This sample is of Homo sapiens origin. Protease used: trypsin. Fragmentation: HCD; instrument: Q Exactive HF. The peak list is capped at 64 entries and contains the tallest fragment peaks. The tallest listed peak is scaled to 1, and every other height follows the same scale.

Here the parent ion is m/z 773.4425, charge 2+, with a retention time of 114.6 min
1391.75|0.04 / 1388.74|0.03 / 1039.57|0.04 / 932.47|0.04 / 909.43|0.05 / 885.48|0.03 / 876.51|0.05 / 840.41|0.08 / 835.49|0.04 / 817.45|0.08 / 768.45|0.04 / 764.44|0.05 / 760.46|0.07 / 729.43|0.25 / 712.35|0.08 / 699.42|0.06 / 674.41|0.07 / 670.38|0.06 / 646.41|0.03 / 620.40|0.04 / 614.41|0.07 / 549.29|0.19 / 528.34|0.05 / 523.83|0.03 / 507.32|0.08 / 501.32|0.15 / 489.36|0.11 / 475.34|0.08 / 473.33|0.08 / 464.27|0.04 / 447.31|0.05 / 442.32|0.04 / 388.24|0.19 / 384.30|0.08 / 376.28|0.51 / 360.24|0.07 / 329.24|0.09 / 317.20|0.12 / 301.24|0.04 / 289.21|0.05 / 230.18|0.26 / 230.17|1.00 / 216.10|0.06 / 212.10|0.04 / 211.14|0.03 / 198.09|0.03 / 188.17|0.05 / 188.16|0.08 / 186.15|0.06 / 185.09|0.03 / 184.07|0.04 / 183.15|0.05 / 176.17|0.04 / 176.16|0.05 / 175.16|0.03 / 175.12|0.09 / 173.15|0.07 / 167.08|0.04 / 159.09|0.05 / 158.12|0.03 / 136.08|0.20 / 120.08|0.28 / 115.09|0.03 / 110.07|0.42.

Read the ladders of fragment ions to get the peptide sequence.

The precursor ion (m/z 773.4425, charge 2+) has a neutral mass of 1544.870 Da.

The y ions, taken from the C-terminus, build up from water plus a proton (19.018):
y1 376.28: +357.26 = K(+229.16)
y2 507.32: +131.04 = M
y3 670.38: +163.06 = Y
y4 817.45: +147.07 = F
y5 932.47: +115.02 = D
Last y ion to whole peptide (MH+): 613.41 = an unassigned stretch

Series: b; read from: N-terminus; start: a proton (1.007):
b1 317.20: +316.19 = S with the terminal +229.16
b2 388.24: +71.04 = A
b3 501.32: +113.08 = L/I
b4 614.41: +113.09 = L/I
b5 729.43: +115.02 = D
b6 876.51: +147.08 = F
b7 1039.57: +163.06 = Y
Step from the final b ion to the whole peptide (MH+ - H2O): 488.30 = a gap that fits K(+229.16) + M (order open)

[TMT6plex]-SALLDFYMK[TMT6plex] matches; calculated mass 1544.868 Da. The steps do not tell L from I, so the letters chosen there are not shown by the ladders.

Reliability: near certain, 99%
Peak assignments:
  376.28 y1
  507.32 y2
  670.38 y3
  817.45 y4
  932.47 y5
  317.20 b1
  388.24 b2
  501.32 b3
  614.41 b4
  729.43 b5
  876.51 b6
  1039.57 b7
  289.21 a1
  360.24 a2
  473.33 a3
  120.08 imm(F)
  136.08 imm(Y)
  230.17 cleaved tag